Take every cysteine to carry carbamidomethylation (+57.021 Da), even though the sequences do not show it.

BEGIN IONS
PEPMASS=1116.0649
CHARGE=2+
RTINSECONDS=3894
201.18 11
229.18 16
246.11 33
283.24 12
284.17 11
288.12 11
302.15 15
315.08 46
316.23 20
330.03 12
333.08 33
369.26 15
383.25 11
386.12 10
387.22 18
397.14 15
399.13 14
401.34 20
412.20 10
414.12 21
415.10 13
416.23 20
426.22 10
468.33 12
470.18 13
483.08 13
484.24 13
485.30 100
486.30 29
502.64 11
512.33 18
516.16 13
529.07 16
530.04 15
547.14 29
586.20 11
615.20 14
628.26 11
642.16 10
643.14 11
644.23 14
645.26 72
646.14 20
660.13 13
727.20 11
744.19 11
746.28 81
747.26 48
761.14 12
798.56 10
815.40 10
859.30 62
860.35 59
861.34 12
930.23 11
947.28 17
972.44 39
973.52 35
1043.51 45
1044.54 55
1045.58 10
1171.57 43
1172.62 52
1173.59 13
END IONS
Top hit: MNSVDLTADLQALLTCPNVR
Probability: 99%
Protein: Phosphoenolpyruvate carboxykinase (ATP) (pckA, P54418)
Precursor neutral mass: 2230.115 Da
Order taken from the database: M1-N2, V4-D5, T7-D9, P17-R20
Annotated peaks:
| m/z | ion |
|---|---|
| 246.11 | b2 |
| 315.08 | b3-H2O |
| 333.08 | b3 |
| 414.12 | b4-H2O |
| 485.30 | y4 |
| 486.30 | y4 M+1 |
| 529.07 | b5-H2O |
| 547.14 | b5 |
| 628.26 | y5-NH3 |
| 642.16 | b6-H2O |
| 643.14 | b6-NH3 or y11(2+) |
| 645.26 | y5 |
| 646.14 | y5 M+1 |
| 660.13 | b6 |
| 744.19 | b7-NH3 |
| 746.28 | y6 |
| 747.26 | y6 M+1 |
| 815.40 | b8-NH3 |
| 859.30 | y7 |
| 947.28 | b9 |
| 972.44 | y8 |
| 1043.51 | y9 |
| 1171.57 | y10 |

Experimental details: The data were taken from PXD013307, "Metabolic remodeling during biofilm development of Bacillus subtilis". The specimen is from Bacillus subtilis subsp. subtilis NCIB 3610 = ATCC 6051 = DSM 10. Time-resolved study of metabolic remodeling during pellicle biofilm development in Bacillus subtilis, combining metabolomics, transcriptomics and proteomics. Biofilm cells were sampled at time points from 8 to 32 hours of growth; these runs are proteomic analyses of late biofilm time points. Peptides were produced with trypsin as the protease. Spectra were acquired by HCD fragmentation. The fragment scans are low resolution (about ±0.5 m/z).